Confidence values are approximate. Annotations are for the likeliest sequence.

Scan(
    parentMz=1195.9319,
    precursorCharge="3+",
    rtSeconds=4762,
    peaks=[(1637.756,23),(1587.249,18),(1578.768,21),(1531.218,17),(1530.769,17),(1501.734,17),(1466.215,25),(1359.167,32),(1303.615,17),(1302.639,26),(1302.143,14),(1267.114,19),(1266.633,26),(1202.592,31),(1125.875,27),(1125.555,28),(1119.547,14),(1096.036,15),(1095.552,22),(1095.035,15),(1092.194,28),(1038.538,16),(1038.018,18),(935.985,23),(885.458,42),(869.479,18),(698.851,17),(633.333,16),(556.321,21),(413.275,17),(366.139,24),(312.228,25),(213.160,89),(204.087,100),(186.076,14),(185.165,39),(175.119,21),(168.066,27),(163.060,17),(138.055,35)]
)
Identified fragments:
y1 175.119
a2 185.165
b2 213.160
b3 312.228
b4 413.275
y11^2 633.333
y12^2 698.851
b9 869.479
y15^2 885.458
y16^2 935.985
y18^2 1038.018
y30^3 1092.194
y19^2 1095.035
y21^2 1202.592
y22^2 1266.633
y23^2 1302.143
y23^2 M+1 1302.639
y24^2 1359.167
y26^2 1466.215
y27^2 1501.734
y29-17^2 1578.768
y29^2 1587.249
y30^2 1637.756
Putative peptide: VLVTNGAN[Deamidated]VNAQSQNGFTPLYMAAQENHLEVVR (45%); alternatively VLVTN[Deamidated]GANVNAQSQNGFTPLYMAAQENHLEVVR (35%)
Too few site-determining ions to place the modification firmly.

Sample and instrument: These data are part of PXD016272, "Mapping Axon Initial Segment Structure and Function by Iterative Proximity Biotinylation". Sampled organism(s): Rattus norvegicus. The digesting enzyme was trypsin. The fragments were produced by HCD.